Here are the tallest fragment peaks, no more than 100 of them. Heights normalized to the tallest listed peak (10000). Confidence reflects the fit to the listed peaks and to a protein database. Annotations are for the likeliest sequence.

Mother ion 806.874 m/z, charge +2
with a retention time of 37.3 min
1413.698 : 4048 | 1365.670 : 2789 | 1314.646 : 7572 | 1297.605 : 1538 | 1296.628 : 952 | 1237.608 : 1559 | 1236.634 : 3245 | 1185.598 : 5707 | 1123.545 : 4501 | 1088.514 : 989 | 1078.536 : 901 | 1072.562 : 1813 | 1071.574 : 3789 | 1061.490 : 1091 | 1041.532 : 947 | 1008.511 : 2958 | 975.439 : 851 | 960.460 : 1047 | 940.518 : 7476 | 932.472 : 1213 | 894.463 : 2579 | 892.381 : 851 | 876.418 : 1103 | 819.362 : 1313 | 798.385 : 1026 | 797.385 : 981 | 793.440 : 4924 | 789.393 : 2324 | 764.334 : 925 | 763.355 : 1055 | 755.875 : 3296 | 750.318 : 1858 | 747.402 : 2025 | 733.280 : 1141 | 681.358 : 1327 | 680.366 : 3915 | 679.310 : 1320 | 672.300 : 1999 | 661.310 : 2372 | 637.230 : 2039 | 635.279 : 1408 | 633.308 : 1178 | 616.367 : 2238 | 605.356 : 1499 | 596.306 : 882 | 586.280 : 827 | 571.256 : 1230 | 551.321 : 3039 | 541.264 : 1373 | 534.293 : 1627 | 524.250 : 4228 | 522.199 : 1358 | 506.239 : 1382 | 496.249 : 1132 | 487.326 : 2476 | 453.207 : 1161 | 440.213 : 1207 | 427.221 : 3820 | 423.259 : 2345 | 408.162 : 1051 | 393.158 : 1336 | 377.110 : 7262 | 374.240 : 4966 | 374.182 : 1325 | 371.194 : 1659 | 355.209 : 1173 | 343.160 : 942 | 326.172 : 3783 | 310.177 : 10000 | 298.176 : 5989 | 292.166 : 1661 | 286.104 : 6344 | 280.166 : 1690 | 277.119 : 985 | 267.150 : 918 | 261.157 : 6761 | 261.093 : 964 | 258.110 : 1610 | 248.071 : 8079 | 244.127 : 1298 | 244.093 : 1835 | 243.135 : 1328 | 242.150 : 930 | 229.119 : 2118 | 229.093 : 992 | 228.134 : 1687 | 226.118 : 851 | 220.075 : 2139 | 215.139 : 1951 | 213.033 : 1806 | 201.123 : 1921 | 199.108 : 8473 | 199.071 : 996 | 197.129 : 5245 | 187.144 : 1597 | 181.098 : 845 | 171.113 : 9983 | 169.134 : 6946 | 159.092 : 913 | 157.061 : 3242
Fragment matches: y_2 261.16; y_3 374.24; y_4 487.33; y_5 616.37; y_6 747.40; y_7 894.46; y_8 1008.51; y_9 1123.55; y_10 1236.63; y_11 1365.67; y_12(2+) 763.36; b_2 248.07; b_3 377.11; y_2-NH3 244.13; y_8-NH3(2+) 496.25; a_2 220.08; internal IDN 343.16; internal NFM 393.16; internal NFME 522.20
Suggested sequence: SC(cam)EIDNFMEIINK
Confidence: very high
PTMs: carbamidomethylation on C2
Calculated mass: 1611.7273 Da
Matched intensity: 23%
Backbone bonds with an ion: 11 of 12
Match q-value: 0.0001
Order not shown by the fragments: N12-K13
Likely co-fragmented peptide: TPVENMFLEQIYK (2+), giving b_2 199.11; b_3 298.18; y_2 310.18; y_3 423.26; b_4 427.22; b_5 541.26; y_4 551.32; b_6 672.30; y_5 680.37; y_6 793.44; y_7 940.52; b_9 1061.49; y_9 1185.60; y_10 1314.65

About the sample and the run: Sample conditions: organism: Plasmodium falciparum; strain: NF54; extract: streptavidin pull-down of biotinylated proteins; method: nanoLC-MS/MS Orbitrap Exploris 480 DDA positive mode. Enzyme: trypsin. The data were collected using HCD fragmentation.